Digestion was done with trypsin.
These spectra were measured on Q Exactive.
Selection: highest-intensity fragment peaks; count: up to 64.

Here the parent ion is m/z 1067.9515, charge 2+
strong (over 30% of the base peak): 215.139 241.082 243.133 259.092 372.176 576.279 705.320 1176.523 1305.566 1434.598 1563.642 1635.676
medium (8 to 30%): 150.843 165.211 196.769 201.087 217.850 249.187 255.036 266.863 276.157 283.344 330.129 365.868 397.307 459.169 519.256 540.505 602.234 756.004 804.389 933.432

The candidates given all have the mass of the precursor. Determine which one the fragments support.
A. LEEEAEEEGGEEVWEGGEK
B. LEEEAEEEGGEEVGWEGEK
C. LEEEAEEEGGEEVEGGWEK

Which one? C, LEEEAEEEGGEEVEGGWEK. Matches among the b and y ions: 10 for A, 10 for B and 12 for C.

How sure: confident, 99%
Matched peaks: {"201.09": "int EA", "215.14": "a2", "241.08": "int EE-H2O", "243.13": "b2", "259.09": "int EE", "276.16": "y2", "330.13": "int EEA", "372.18": "b3", "459.17": "int EEEA", "519.26": "y4", "576.28": "y5", "705.32": "y6", "804.39": "y7", "933.43": "y8", "1176.52": "y11", "1305.57": "y12", "1434.60": "y13", "1563.64": "y14"}